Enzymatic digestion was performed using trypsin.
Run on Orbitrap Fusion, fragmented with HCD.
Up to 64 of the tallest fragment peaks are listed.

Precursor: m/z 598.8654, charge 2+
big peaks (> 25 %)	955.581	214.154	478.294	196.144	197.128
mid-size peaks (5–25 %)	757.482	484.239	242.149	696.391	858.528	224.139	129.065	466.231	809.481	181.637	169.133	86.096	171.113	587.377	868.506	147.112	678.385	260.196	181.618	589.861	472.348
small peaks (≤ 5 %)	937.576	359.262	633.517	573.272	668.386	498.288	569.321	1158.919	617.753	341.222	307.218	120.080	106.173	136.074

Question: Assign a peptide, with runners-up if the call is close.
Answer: QIPTGLDIVLK
Est. probability: 99%

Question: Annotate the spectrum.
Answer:
955.58 → y9
214.15 → a2
478.29 → y9^2+
757.48 → y7
484.24 → int PTGLD
242.15 → b2
858.53 → y8
224.14 → b2-18
86.10 → imm L/I
171.11 → int GL
587.38 → y5
147.11 → y1
260.20 → y2
589.86 → precursor-18^2+
472.35 → y4
937.58 → y9-18
359.26 → y3

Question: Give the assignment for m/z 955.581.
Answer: What appears at m/z 955.581 is y9, namely the last 9 residues (PTGLDIVLK), charge 1+.

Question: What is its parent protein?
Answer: AT3g61870/F21F14_40 (F21F14.40, Q9M277), residues 254 to 264.

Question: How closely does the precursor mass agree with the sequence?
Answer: With a calculated m/z of 598.8661, the error comes to -1.1 ppm.